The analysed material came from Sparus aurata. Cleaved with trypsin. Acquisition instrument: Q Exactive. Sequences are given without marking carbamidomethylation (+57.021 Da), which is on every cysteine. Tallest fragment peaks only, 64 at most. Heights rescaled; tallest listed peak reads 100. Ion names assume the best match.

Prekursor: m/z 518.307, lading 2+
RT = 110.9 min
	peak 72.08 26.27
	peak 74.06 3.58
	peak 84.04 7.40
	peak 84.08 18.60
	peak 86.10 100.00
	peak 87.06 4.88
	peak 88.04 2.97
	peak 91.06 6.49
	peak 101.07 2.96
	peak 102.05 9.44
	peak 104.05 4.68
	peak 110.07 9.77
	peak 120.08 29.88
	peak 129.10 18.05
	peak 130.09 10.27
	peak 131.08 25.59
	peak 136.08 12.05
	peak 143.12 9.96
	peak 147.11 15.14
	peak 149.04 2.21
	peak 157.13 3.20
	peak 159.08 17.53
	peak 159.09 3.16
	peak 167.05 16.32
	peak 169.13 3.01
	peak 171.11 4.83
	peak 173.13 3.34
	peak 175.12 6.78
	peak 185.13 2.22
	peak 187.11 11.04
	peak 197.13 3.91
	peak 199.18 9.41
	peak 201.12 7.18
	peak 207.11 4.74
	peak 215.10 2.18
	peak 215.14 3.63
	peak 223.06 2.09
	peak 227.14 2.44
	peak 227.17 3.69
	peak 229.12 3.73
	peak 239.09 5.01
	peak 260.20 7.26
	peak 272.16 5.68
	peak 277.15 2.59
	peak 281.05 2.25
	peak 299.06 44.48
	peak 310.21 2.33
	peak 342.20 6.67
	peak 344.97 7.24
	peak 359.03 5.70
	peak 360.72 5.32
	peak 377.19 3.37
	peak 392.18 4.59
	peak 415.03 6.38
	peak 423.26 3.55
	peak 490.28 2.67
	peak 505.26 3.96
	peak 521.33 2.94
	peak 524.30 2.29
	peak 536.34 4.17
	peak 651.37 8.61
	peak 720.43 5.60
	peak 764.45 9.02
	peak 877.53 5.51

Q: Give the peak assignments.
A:
| m/z | ion |
|---|---|
| 147.11 | y1 +K |
| 260.20 | y2 +I |
| 423.26 | y3 +Y |
| 536.34 | y4 +L |
| 651.37 | y5 +D |
| 764.45 | y6 +L |
| 877.53 | y7 +L |
| 159.08 | b2 +SA |
| 272.16 | b3 +L |
| 129.10 | y1-H2O |
| 130.09 | y1-NH3 |
| 131.08 | a2 |
| 342.20 | int LLD |
| 392.18 | int DLY |
| 505.26 | int LDLY |
| 84.08 | imm. K-NH3 |
| 86.10 | imm. L/I |
| 88.04 | imm. D |
| 136.08 | imm. Y |

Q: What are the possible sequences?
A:
  SALLDLYIK (confidence 0.99)

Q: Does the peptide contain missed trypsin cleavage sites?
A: No missed cleavages.

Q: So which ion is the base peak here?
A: m/z 86.10 is assigned as imm. L/I, that is, the immonium ion of leucine or isoleucine.

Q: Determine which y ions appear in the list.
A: y1, y2, y3, y4, y5, y6 and y7.